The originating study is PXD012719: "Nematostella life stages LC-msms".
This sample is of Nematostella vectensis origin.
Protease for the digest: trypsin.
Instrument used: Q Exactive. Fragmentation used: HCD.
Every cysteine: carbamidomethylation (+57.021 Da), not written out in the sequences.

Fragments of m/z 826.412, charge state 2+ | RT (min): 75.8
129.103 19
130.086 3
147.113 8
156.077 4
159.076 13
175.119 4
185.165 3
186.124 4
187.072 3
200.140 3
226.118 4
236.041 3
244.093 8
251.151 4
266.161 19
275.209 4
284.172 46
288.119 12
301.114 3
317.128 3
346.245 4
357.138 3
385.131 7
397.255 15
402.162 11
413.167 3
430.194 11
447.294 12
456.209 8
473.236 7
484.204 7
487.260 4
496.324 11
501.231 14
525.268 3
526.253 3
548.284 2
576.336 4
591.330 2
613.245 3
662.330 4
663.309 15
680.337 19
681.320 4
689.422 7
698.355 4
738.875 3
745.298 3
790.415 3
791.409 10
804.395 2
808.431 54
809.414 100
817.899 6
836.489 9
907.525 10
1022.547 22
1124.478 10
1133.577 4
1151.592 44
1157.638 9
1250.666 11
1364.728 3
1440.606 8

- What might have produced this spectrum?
  TGENVEDAFLETAKK - 99%

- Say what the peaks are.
  129.10 y1-H2O, 130.09 y1-NH3, 147.11 y1, 159.08 b2, 275.21 y2, 288.12 b3, 301.11 internal-GEN, 346.25 y3, 385.13 b4-NH3, 402.16 b4, 447.29 y4, 473.24 a5, 484.20 b5-NH3, 501.23 b5, 576.34 y5, 613.25 b6-NH3, 689.42 y6, 745.30 b7, 817.90 p-NH3++, 836.49 y7, 907.53 y8, 1022.55 y9, 1133.58 y10-H2O, 1151.59 y10, 1250.67 y11

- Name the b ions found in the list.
  b2, b3, b4, b5 and b7.